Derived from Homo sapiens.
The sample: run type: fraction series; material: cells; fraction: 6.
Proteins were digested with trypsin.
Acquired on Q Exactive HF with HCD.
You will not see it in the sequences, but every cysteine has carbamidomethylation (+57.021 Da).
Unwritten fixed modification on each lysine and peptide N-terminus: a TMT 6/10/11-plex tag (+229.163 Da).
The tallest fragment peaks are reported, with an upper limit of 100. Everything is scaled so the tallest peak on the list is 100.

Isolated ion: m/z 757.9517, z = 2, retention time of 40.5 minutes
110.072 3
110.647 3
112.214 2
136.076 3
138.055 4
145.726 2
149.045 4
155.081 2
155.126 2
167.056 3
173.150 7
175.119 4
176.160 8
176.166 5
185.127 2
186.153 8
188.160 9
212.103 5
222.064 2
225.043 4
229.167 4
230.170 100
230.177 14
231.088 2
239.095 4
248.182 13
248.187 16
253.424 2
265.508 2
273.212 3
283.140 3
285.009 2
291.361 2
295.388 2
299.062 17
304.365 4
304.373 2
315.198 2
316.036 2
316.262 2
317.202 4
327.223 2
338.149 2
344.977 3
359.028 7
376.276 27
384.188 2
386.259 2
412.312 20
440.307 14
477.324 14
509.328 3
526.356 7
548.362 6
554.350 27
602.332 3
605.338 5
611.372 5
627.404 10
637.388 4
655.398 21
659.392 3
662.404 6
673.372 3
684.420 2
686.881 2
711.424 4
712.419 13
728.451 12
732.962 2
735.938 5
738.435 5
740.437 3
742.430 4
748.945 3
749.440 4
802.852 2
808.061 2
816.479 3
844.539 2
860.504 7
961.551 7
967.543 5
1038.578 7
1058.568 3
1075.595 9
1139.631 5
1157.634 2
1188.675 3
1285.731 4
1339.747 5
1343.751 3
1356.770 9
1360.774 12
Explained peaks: y1 +K = 376.276, y2 +T = 477.324, y3 +A = 548.362, y4 +N = 662.404, y6 +TP = 860.504, y7 +T = 961.551, y8 +N = 1075.595, y9 +L = 1188.675, b1 +P = 327.223, b2 +L = 440.307, b3 +N = 554.350, b4 +T = 655.398, b7 +TPN = 967.543, b8 +A = 1038.578, b9 +T = 1139.631, y5-17 = 742.430, y8-17 = 1058.568, b4-18 = 637.388, b5-18 = 738.435, a2 = 412.312, a3 = 526.356, a4 = 627.404, prec-18^2 = 748.945, prec-17^2 = 749.440, int. PNA = 283.140, int. TPNA = 384.188, intact tag = 230.170
What it could be:
1) PLNTTPNATK - 99%
Modifications: only the fixed ones
Molecular formula: C61[13C]8H117N15[15N]2O20
Theoretical neutral mass: 1513.8870 Da
Precursor mass error: +1.2 ppm
Bond coverage: 8 of 9
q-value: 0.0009